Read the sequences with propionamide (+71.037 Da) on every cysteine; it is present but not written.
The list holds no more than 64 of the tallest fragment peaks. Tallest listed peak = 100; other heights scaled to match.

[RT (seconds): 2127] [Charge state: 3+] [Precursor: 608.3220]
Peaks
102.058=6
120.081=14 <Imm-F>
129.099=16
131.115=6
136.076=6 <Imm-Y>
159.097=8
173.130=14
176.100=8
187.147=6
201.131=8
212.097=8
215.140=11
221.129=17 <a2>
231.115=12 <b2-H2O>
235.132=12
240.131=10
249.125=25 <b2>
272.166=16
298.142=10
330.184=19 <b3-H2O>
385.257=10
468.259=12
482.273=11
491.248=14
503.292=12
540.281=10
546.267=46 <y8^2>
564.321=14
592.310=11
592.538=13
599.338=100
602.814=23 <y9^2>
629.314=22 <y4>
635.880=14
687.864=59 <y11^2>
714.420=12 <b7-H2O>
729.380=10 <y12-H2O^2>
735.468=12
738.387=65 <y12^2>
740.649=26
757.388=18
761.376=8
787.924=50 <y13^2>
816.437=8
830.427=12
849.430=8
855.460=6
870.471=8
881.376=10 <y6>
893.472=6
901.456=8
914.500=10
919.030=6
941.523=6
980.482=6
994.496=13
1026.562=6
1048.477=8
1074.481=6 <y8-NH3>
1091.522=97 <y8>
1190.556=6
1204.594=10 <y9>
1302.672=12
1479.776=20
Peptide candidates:
#1 FTVTGLLPLHDYQYR	near certain
Molecular formula: C86H127N21O23
Calculated monoisotopic mass: 1821.9414 Da
Mass error: +1.5 ppm
Intensity explained: 47%
Bond coverage: 7 of 14
Protein: Titin (A0A8P4FY84)
Protein positions: 11194-11208
Neutral mass: 1821.944 Da
Residues the ladder does not order: F1-T2, G5-L6, P8-L9, H10-D11, Y12-R15

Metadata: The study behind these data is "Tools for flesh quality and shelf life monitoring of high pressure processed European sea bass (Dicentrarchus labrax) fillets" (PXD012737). The specimen is from Dicentrarchus labrax. Conditions of this sample: run type: pooled QC. The proteins were cleaved with trypsin. Recorded on TripleTOF 5600.